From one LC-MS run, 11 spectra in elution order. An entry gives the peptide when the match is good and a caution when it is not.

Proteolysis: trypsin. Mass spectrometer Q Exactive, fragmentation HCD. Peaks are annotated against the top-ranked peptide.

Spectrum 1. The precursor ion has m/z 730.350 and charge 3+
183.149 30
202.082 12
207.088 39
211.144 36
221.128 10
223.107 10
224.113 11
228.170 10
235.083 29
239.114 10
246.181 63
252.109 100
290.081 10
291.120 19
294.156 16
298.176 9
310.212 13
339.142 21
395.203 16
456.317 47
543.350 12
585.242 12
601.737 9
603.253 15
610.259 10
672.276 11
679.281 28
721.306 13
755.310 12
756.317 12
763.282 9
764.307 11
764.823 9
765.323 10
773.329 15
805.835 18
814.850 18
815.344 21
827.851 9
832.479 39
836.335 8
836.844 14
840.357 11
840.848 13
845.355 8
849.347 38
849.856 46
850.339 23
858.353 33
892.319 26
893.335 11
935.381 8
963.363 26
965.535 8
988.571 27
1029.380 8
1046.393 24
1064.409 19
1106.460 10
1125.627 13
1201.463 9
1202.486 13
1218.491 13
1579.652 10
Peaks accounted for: no ion series assigned
Best match: no reliable match

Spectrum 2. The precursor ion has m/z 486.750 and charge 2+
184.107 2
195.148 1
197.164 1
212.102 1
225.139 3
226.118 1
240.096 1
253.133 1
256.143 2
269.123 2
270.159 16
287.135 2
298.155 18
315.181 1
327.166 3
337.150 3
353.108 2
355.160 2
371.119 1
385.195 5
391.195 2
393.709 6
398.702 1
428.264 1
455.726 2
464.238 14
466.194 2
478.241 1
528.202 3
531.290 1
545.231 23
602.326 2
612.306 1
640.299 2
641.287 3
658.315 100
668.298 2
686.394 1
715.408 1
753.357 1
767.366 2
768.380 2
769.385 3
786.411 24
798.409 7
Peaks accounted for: 658.32 -> y(6), 786.41 -> y(7), 545.23 -> y(5), 298.16 -> b(2)-NH3, 393.71 -> y(7)++, 385.20 -> y(7)-NH3++, 641.29 -> y(6)-NH3, 528.20 -> y(5)-NH3, 769.39 -> y(7)-NH3, 640.30 -> y(6)-H2O, 391.20 -> y(3), 355.16 -> int(ID(-18.01)GS), 287.14 -> y(2)-NH3, 315.18 -> b(2), 428.26 -> b(3), 371.12 -> int(D(-18.01)GSE)
Best match: WKID(-18.01)GSER
Reliability: very likely, 85%
Not ruled out: nothing close
Explained intensity: 70% | Residues whose order the peaks leave open: D4-G5, S6-R8

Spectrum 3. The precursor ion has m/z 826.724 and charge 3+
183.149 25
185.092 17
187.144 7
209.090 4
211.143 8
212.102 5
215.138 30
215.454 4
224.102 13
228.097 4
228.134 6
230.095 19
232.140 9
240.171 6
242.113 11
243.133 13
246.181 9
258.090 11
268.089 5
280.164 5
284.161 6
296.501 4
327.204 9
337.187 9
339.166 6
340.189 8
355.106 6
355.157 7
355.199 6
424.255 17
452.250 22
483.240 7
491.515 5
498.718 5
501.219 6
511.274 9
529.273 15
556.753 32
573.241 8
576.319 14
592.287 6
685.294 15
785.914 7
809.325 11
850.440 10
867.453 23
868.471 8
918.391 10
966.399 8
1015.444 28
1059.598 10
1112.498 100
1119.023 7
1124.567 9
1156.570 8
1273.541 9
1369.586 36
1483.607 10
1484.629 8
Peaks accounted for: 1112.50 -> y(8), 1369.59 -> y(10), 556.75 -> y(8)++, 215.14 -> a(2), 1015.44 -> y(7), 452.25 -> int(PSGPI), 685.29 -> y(10)++, 224.10 -> int(PSG-H2O), 243.13 -> b(2), 242.11 -> int(PSG), 1483.61 -> y(11), 918.39 -> y(6), 573.24 -> y(4), 340.19 -> b(3), 339.17 -> int(PSGP), 355.20 -> int(SGPI)
Best match: LEPSGPISTINPC(+57.02)PPC(+57.02)K(+57.02)EC(+57.02)HK
Reliability: long shot, 25%
Not ruled out: LEPSGPISTINPC(+57.02)PPC(+57.02)KEC(+57.02)H(+57.02)K - long shot, 10%

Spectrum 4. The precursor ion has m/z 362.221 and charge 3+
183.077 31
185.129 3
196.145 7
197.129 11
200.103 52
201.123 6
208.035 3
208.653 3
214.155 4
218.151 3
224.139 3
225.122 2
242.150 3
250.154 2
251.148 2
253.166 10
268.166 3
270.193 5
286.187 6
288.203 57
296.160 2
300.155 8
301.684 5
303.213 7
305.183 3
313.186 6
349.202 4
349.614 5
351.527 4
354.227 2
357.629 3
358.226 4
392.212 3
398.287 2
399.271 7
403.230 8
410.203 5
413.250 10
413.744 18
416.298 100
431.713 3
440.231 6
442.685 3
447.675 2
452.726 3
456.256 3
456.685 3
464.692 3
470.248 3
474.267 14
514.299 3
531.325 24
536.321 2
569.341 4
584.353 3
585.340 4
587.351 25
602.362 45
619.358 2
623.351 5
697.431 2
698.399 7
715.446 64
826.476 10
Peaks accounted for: 416.30 -> y(3), 715.45 -> y(6), 200.10 -> b(2), 602.36 -> y(5), 183.08 -> b(2)-NH3, 531.33 -> y(4), 300.16 -> int(LAD), 399.27 -> y(3)-NH3, 301.68 -> y(5)++, 270.19 -> int(RI), 585.34 -> y(5)-NH3, 358.23 -> y(6)++, 584.35 -> y(5)-H2O, 208.65 -> y(3)++, 514.30 -> y(4)-NH3, 456.26 -> int(LADR), 185.13 -> int(LA), 536.32 -> b(6)-H2O, 697.43 -> y(6)-H2O, 398.29 -> y(3)-H2O
Best match: AQAVLADRIK
Reliability: toss-up, 55%
Not ruled out: AQAVLDARIK - long shot, 5%

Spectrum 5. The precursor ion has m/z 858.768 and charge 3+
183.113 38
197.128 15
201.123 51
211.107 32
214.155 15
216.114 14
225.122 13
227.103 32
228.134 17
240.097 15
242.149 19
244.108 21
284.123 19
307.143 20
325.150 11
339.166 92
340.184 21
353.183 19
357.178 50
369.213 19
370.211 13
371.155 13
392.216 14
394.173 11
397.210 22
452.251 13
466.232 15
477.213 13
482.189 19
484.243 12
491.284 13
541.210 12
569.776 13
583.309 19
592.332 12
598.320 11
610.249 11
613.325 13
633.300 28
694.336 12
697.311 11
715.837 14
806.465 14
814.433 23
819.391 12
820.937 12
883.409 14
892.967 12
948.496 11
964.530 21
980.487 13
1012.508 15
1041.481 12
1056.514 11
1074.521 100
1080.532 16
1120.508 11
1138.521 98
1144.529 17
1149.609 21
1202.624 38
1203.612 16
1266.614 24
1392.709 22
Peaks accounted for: 1074.52 -> y(10)-CH4SO, 1138.52 -> y(10), 339.17 -> b(3)-H2O, 201.12 -> a(2), 357.18 -> b(3), 1202.62 -> y(11)-CH4SO, 211.11 -> b(2)-H2O, 1266.61 -> y(11), 397.21 -> int(GPEL), 340.18 -> int(PEL), 307.14 -> y(2), 284.12 -> int(GPE), 452.25 -> b(4)-H2O, 371.16 -> int(SGPE), 370.21 -> int(QLQ), 980.49 -> y(18)-NH3++, 477.21 -> y(4)-CH4SO, 1041.48 -> y(9), 541.21 -> y(4), 1120.51 -> y(10)-H2O, 394.17 -> y(3), 598.32 -> b(5)
Best match: EVQLQQSGPELVKPGASVK(+58.01)M(+15.99)SC(+57.02)K
Reliability: long shot, 35%
Not ruled out: nothing close

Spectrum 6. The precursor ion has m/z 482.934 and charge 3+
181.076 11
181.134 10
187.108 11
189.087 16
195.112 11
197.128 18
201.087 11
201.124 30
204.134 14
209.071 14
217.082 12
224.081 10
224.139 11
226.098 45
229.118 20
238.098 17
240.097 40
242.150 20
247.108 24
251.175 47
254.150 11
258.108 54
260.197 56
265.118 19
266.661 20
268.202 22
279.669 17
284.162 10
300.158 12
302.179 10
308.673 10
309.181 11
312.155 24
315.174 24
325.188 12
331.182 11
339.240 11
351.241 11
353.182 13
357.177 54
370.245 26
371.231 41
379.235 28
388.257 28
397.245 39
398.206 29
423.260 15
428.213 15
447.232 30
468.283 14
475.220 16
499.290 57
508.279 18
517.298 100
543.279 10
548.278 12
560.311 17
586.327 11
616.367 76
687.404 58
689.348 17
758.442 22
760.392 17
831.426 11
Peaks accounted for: 517.30 -> y(4), 616.37 -> y(5), 687.40 -> y(6), 499.29 -> y(4)-H2O, 260.20 -> y(2), 357.18 -> int(VEQ), 258.11 -> int(EQ), 251.18 -> b(2)-NH3, 371.23 -> y(3)-NH3, 240.10 -> int(EQ-H2O), 397.25 -> b(3), 201.12 -> int(VE-CO), 379.24 -> b(3)-H2O, 388.26 -> y(3), 370.25 -> y(3)-H2O, 758.44 -> y(7), 268.20 -> b(2), 242.15 -> int(QL), 229.12 -> int(VE), 560.31 -> b(4), 689.35 -> b(5), 760.39 -> b(6), 428.21 -> int(AVEQ), 300.16 -> int(AVE), 831.43 -> b(7), 201.09 -> int(EA), 543.28 -> b(4)-NH3
Best match: (+26.02)-LKEYEAAVEQLK
Reliability: very likely, 85%
Not ruled out: nothing close
Explained intensity: 62% | Residues whose order the peaks leave open: L1-K2, L11-K12

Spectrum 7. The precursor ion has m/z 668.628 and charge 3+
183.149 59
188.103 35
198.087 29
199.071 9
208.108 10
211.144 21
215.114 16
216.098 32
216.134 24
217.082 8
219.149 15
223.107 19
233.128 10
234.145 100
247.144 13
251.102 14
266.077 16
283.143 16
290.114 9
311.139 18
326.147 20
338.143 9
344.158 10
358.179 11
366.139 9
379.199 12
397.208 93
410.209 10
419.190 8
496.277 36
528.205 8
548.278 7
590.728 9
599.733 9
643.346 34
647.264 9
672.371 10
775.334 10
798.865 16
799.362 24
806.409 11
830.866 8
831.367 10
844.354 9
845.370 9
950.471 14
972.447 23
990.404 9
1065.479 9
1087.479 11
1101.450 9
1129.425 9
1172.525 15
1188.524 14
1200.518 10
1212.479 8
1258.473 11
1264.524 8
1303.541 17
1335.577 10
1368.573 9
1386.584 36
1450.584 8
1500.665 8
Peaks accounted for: 234.15 -> y(2), 397.21 -> y(3), 183.15 -> int(PI-CO), 496.28 -> y(4), 1386.58 -> y(12)-CH4SO, 188.10 -> a(2), 643.35 -> y(5), 216.10 -> b(2), 198.09 -> b(2)-H2O, 799.36 -> y(14)-CH4SO++ 13C, 216.13 -> y(2)-H2O, 211.14 -> int(PI), 326.15 -> b(3)-H2O, 223.11 -> int(SY-CO), 311.14 -> int(YF), 1303.54 -> y(11), 283.14 -> int(YF-CO), 798.87 -> y(14)-CH4SO++, 219.15 -> int(FV-CO), 1188.52 -> y(10), 950.47 -> y(8), 251.10 -> int(SY), 247.14 -> int(FV), 379.20 -> y(3)-H2O, 806.41 -> y(6), 358.18 -> int(PIM(+15.99)), 1087.48 -> y(9), 410.21 -> int(YFV), 831.37 -> y(14)++ 13C, 344.16 -> b(3), 199.07 -> b(2)-NH3, 830.87 -> y(14)++, 1450.58 -> y(12), 217.08 -> int(DT)
Best match: NTQPIM(+15.99)DTDGSYFVYSK with a sodium ion in place of a proton (+21.982 Da); the site is not settled
Reliability: very likely, 90%
Not ruled out: nothing close

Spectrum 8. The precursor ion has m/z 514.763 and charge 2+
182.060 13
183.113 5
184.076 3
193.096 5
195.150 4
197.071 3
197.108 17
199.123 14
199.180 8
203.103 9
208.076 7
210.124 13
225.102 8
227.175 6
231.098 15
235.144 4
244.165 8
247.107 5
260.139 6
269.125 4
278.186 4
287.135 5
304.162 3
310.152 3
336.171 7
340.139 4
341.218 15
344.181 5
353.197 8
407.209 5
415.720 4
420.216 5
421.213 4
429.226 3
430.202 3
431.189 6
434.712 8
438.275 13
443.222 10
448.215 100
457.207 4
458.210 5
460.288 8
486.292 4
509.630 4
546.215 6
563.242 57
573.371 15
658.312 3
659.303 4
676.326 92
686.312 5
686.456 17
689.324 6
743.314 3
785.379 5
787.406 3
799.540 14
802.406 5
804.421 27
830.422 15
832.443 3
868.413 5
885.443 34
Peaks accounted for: no ion series assigned
Best match: no reliable match

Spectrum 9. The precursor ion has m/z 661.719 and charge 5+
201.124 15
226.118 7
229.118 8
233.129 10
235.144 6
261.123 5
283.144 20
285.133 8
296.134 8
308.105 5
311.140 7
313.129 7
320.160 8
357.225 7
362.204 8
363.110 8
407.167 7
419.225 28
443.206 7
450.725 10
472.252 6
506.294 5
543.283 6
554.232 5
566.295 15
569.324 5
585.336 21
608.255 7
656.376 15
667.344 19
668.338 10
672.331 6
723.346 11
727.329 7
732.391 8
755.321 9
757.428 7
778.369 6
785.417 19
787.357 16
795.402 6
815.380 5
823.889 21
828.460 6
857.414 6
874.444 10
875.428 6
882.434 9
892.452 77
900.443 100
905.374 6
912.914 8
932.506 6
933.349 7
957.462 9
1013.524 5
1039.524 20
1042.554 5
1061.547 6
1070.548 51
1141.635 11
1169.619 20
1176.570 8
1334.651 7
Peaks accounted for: 900.44 -> b(8), 892.45 -> y(9), 1070.55 -> b(10), 419.23 -> y(5), 585.34 -> b(5), 1169.62 -> b(11), 1039.52 -> y(10), 667.34 -> y(7), 785.42 -> b(7), 566.30 -> y(6), 656.38 -> b(6), 201.12 -> b(2), 723.35 -> y(14)-NH3++, 450.73 -> b(8)++, 874.44 -> y(9)-H2O, 882.43 -> b(8)-H2O, 296.13 -> int(GTH), 320.16 -> int(GVY), 362.20 -> y(4), 912.91 -> b(15)-NH3++, 229.12 -> int(VE), 1176.57 -> y(11), 285.13 -> int(HF), 443.21 -> int(GTHF), 226.12 -> int(PQ), 357.23 -> b(3), 1334.65 -> y(13), 778.37 -> y(8)-NH3, 875.43 -> y(9)-NH3, 795.40 -> y(8), 472.25 -> int(SRVE), 1013.52 -> b(9), 1042.55 -> a(10)
Best match: ISRVEAEDLGVYYC(+57.02)WQGTHFPQTFGGGTK at M+1
Reliability: near certain, 98%
Not ruled out: nothing close
Explained intensity: 69% | Residues whose order the peaks leave open: I1-S2, V4-E5, Y12-Q16, G17-T18, G26-K29

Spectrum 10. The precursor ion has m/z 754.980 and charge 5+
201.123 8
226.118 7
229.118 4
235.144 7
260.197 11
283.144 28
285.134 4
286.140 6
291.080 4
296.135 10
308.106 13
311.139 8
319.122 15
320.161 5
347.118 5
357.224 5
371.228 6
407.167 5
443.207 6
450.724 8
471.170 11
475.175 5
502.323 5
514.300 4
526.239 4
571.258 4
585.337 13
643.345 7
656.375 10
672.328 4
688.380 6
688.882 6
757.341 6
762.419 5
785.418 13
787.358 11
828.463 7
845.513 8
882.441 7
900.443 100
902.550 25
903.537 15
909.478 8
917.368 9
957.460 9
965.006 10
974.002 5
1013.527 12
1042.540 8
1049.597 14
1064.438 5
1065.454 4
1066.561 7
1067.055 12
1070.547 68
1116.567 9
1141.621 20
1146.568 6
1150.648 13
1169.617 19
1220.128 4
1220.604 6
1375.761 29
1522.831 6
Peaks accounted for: 900.44 -> b(8), 1070.55 -> b(10), 1141.62 -> a(11), 1169.62 -> b(11), 1049.60 -> y(10), 585.34 -> b(5), 785.42 -> b(7), 308.11 -> int(C(+57.02)F), 1150.65 -> y(11), 1013.53 -> b(9), 260.20 -> y(2), 471.17 -> int(YC(+57.02)F), 656.38 -> b(6), 201.12 -> b(2), 845.51 -> y(8), 450.72 -> b(8)++, 882.44 -> b(8)-H2O, 286.14 -> int(DLG), 371.23 -> y(3)-H2O, 502.32 -> y(4), 320.16 -> int(GVY), 357.22 -> b(3), 229.12 -> int(VE), 285.13 -> int(HF)
Best match: ISRVEAEDLGVYYC(+57.02)FQGSHFPYTFGGGTKLEIK at M+2
Reliability: very likely, 90%
Not ruled out: nothing close
Explained intensity: 53% | Residues whose order the peaks leave open: I1-S2, V4-E5, Y12-Y22, F24-G25, G26-K29, L30-E31, I32-K33

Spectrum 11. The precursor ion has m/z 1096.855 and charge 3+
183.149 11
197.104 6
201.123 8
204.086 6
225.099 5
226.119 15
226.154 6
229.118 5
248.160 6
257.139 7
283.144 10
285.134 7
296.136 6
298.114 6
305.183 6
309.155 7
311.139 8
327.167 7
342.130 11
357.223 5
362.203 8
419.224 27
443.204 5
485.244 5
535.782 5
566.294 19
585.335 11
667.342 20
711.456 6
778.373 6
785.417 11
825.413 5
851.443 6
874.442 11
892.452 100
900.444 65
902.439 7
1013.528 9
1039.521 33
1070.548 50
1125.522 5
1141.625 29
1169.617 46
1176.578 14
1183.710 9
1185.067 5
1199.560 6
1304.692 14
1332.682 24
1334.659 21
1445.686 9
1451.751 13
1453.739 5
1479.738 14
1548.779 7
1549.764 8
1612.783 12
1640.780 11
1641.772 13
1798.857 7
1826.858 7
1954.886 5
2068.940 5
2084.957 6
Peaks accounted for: 900.44 -> b(8), 1070.55 -> b(10), 1169.62 -> b(11), 1141.63 -> a(11), 419.22 -> y(5), 1332.68 -> b(12), 667.34 -> y(7), 566.29 -> y(6), 1304.69 -> a(12), 785.42 -> b(7), 585.34 -> b(5), 1013.53 -> b(9), 362.20 -> y(4), 201.12 -> b(2), 305.18 -> y(3), 248.16 -> y(2), 535.78 -> b(10)++, 357.22 -> b(3)
Best match: ISRVEAEDLGVYYC(+57.02)FQGSHFPYTFGGGTK at M+3
Reliability: near certain, 98%
Not ruled out: nothing close
Explained intensity: 43% | Residues whose order the peaks leave open: I1-S2, V4-E5, A6-E7, Y13-Y22, T28-K29